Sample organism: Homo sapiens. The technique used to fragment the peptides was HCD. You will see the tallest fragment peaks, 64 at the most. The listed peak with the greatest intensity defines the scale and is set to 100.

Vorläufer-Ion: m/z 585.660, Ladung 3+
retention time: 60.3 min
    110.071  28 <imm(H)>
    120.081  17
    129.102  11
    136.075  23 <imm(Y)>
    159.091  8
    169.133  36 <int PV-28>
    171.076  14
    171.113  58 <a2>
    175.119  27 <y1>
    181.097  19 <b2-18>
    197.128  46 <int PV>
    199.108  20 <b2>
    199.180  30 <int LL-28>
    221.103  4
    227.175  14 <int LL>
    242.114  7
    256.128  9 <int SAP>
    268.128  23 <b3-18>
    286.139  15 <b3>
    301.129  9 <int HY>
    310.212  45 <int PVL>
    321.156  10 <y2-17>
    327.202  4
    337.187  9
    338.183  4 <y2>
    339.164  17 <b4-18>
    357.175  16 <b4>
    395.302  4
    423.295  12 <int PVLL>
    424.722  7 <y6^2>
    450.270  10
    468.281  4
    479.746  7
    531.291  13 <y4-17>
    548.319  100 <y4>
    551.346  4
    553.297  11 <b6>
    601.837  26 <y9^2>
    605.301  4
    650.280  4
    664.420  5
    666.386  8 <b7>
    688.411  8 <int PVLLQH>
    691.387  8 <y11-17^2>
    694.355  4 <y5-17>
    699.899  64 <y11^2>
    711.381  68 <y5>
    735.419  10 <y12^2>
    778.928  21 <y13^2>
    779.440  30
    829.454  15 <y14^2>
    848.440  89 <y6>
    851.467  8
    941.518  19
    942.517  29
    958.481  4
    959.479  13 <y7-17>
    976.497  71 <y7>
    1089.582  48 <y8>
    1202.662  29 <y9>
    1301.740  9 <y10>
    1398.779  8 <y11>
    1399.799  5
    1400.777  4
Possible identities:
* PTSAPVLLQHYPLYR: 99%
Elemental formula: C83H127N21O21
Theoretical neutral mass: 1753.9515 Da
Cleavages seen: 13 of 14
Source protein: Metallophosphoesterase 1 (MPPE1, Q53F39)
Species: Homo sapiens
Observed mass: 1753.958 Da